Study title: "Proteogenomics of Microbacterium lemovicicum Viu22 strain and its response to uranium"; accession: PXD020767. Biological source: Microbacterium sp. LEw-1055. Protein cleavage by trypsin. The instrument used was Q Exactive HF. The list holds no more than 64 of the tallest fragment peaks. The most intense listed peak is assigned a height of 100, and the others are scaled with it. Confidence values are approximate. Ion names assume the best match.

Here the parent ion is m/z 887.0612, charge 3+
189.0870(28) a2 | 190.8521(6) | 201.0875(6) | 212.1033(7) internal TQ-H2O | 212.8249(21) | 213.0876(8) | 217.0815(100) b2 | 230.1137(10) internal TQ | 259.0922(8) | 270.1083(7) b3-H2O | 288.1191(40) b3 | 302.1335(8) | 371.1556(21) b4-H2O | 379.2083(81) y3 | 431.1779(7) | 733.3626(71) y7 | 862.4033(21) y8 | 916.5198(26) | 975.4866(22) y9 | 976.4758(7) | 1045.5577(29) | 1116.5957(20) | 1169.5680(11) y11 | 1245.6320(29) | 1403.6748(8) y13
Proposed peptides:
1. TDATQEQTDEHSFGHLEPAADGFR [probable]
Modified residues: none | Calculated mass: 2658.1583 Da | Mass error: +1.3 ppm | Backbone bonds with an ion: 8 of 23 | Order not fixed by the main ion series: T1-D2, T4-H11, S12-F13, G14-H15, P18-D21, G22-R24
Probable second peptide in the scan: TAEEVEAEGTTGALVAAR (2+), giving b3 at 302.1335 | b4 at 431.1779 | y10 at 916.5198 | y11 at 1045.5577 | y12 at 1116.5957